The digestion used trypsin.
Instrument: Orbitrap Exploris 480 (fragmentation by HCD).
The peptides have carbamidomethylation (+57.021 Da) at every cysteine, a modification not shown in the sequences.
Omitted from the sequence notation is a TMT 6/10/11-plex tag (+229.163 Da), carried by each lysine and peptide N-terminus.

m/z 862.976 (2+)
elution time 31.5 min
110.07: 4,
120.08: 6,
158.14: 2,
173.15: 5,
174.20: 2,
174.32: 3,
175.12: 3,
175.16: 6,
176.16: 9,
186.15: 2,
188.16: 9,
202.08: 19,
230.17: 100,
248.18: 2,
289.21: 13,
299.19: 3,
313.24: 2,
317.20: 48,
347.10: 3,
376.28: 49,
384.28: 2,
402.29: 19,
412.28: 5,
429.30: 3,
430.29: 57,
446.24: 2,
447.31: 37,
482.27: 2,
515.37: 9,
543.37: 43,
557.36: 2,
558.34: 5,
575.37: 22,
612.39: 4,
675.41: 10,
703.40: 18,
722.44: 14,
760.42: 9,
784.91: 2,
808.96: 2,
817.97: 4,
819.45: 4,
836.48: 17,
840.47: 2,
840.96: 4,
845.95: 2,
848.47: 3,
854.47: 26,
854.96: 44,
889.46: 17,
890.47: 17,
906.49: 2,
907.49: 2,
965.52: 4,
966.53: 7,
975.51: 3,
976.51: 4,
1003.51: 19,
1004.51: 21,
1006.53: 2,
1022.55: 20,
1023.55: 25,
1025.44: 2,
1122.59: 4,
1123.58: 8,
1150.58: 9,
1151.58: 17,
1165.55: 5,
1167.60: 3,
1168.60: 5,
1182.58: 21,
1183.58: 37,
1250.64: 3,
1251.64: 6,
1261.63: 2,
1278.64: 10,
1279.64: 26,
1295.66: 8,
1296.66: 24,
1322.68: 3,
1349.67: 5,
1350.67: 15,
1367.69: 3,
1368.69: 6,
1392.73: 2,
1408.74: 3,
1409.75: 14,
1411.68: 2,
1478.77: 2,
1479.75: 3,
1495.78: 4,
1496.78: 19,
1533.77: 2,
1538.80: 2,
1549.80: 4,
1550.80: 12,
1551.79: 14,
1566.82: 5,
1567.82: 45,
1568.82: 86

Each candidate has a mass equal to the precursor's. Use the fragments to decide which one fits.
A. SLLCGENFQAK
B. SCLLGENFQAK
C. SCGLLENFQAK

A: SLLCGENFQAK. In terms of matched b and y ions, the counts are 20 for A, 16 for B and 14 for C.

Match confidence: 99%
Peaks accounted for: 376.28 -> y1, 447.31 -> y2, 575.37 -> y3, 722.44 -> y4, 836.48 -> y5, 965.52 -> y6, 1022.55 -> y7, 1182.58 -> y8, 1295.66 -> y9, 1408.74 -> y10, 317.20 -> b1, 430.29 -> b2, 543.37 -> b3, 703.40 -> b4, 760.42 -> b5, 889.46 -> b6, 1003.51 -> b7, 1150.58 -> b8, 1278.64 -> b9, 1349.67 -> b10, 429.30 -> y2-H2O, 557.36 -> y3-H2O, 558.34 -> y3-NH3, 819.45 -> y5-NH3, 1165.55 -> y8-NH3, 412.28 -> b2-H2O, 289.21 -> a1, 402.29 -> a2, 515.37 -> a3, 675.41 -> a4, 975.51 -> a7, 1122.59 -> a8, 1250.64 -> a9, 854.47 -> parent-NH3²⁺, 347.10 -> int(CGE), 120.08 -> F immonium, 230.17 -> whole tag, 890.47 -> b6 13C, 1004.51 -> b7 13C, 1023.55 -> y7 13C